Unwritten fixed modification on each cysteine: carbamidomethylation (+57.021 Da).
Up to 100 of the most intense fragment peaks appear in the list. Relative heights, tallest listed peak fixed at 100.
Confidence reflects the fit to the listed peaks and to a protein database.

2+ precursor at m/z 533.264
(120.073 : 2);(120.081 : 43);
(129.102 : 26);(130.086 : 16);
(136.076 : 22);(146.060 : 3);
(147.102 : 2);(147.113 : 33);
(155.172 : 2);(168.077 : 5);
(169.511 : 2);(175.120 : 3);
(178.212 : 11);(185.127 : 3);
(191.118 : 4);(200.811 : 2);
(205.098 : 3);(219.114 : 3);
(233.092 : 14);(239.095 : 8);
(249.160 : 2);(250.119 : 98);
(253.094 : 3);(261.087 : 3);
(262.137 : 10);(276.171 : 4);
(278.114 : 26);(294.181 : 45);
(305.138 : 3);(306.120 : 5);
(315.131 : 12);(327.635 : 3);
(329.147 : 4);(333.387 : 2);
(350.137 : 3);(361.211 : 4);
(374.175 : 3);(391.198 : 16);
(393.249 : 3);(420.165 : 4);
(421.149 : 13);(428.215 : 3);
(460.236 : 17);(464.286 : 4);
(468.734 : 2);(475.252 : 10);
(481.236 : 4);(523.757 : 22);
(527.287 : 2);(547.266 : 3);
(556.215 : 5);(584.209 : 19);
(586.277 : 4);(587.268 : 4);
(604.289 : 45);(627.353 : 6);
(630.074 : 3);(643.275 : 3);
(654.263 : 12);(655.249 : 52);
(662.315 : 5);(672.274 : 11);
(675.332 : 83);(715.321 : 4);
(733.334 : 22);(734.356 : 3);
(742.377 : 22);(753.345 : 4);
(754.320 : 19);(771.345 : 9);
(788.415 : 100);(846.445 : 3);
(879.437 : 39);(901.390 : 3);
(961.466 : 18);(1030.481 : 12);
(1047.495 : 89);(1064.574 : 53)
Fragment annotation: y7 788.415, a2 250.119, y6 675.332, y5 604.289, y1 147.113, y1-H2O 129.102, b2 278.114, immonium Y 136.076, b3 391.198, y1-NH3 130.086, internal AEN 315.131, y4 475.252, y2 262.137, y3 361.211, y5-NH3 587.268, internal NVD 329.147, internal LAEN 428.215, internal LA 185.127, b2-NH3 261.087, b3-NH3 374.175
Candidate: NYLAENVDK
Est. probability: 99%
Elemental formula: C46H72N12O17
Monoisotopic mass: 1064.5138 Da
Share of listed intensity explained: 44%
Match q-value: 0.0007
Probably co-isolated: QGHDYAVFK, 2+, precursor 532.76. Ions: y2 294.181, y3 393.249, y4 464.286, y5 627.353, b6 672.274, y6 742.377, b7 771.345, y7 879.437

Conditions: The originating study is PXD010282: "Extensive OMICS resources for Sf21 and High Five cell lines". Organisms in this study: Spodoptera frugiperda and Trichoplusia ni. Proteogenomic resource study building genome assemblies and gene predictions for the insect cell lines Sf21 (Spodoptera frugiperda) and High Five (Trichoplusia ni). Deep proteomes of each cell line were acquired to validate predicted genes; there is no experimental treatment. The sample: strain: High Five; material: cells; extract: tryptic peptides, high pH reversed-phase prefractionated; method: MaxQuant Andromeda peak list, HCD FTMS. Enzyme: trypsin. Where isotope peaks gave a fragment's charge, it was converted to its singly charged m/z.